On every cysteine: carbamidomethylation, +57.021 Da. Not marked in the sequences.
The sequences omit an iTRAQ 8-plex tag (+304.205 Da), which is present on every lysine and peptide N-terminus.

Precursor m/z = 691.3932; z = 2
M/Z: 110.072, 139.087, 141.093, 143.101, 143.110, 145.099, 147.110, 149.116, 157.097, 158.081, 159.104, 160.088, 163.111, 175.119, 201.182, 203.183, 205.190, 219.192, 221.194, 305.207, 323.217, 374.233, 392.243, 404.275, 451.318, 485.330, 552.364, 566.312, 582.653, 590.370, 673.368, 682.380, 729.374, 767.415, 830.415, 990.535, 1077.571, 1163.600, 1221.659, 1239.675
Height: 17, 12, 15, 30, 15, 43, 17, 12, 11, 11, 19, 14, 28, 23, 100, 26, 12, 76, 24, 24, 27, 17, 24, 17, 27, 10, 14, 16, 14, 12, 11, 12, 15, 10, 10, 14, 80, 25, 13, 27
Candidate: SSSYTTK [0.70]; none of these [0.30]
Precursor neutral mass: 1380.772 Da
Fragment ions: 451.318 y(1) +K, 552.364 y(2) +T, 990.535 y(6), 392.243 b(1) +S, 566.312 b(3) +SS, 729.374 b(4) +Y, 830.415 b(5) +T, 682.380 p-H2O++

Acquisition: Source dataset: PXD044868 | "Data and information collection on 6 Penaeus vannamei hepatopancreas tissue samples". Material from Penaeus vannamei was analysed. Experimental condition: material: hepatopancreas; treatment: white spot syndrome virus infection; time: 12 h post infection. Enzyme used for proteolysis: trypsin. Acquired on Q Exactive HF.